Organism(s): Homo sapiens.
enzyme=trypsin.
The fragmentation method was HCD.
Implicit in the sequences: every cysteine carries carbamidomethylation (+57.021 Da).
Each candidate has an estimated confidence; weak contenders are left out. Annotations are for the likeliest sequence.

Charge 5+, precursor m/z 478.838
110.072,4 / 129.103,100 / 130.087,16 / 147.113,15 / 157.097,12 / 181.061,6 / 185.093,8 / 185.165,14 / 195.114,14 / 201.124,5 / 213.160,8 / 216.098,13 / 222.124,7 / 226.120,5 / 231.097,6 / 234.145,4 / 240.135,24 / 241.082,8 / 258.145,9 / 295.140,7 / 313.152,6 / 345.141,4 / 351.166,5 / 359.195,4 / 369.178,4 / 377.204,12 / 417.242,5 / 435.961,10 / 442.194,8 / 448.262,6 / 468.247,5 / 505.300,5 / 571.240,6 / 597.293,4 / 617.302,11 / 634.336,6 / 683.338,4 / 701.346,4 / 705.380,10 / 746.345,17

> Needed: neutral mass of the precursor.
2389.154 Da, the result of (m/z minus 1.00728) times 5.

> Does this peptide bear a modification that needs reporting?
No, none.

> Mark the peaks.
147.113: y1 +K | 377.204: y3 +TE | 505.300: y4 +K | 634.336: y5 +E | 705.380: y6 +A | 417.242: y7++ +K | 185.093: b2 +PS | 313.152: b3 +Q | 442.194: b4 +E | 571.240: b5 +E | 129.103: y1-H2O | 130.087: y1-NH3 | 258.145: y2-H2O | 359.195: y3-H2O | 295.140: b3-H2O | 157.097: a2 | 345.141: int(SQE)

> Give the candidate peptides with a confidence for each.
PSQEEKVEEKEEDKAEKTEK (prob. 99%)

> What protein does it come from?
Nuclear receptor corepressor 1 (NCOR1, O75376), residues 508 to 527.

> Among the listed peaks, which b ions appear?
b2, b3, b4 and b5.

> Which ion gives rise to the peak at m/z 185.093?
m/z: 185.093 | Ion: b2 | Description: the first 2 residues (PS), charge 1+

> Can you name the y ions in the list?
y1, y3, y4, y5, y6 and y7.